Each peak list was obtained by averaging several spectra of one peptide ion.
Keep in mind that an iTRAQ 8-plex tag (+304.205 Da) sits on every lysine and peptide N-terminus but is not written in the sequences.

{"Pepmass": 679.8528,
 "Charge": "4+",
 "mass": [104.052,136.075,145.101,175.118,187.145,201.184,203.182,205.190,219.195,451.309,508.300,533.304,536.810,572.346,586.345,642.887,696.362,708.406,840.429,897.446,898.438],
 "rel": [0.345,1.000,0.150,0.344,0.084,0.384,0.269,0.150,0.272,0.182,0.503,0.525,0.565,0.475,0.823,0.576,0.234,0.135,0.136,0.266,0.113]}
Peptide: YKDGVLMASDMGGSYGSTLR - 0.99
PTMs: only the fixed ones
Elemental formula: C103[13C]14H190N30[15N]2O37S2
Calculated mass: 2715.3821 Da
Bond coverage: 9 of 19
Order not fixed by the main ion series: Y1-D3, A8-M11, G12-S14, G16-L19
Peak labels: 175.118 y1 +R, 533.304 y5, 696.362 y6 +Y, 897.446 y9 +GGS, 508.300 b3(2+) +YKD, 536.810 b4(2+) +G, 586.345 b5(2+) +V, 642.887 b6(2+) +L, 708.406 b7(2+) +M, 104.052 M immonium, 136.075 Y immonium, 898.438 y9+i

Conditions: The sample was sourced from Arabidopsis thaliana. Frag. method: HCD.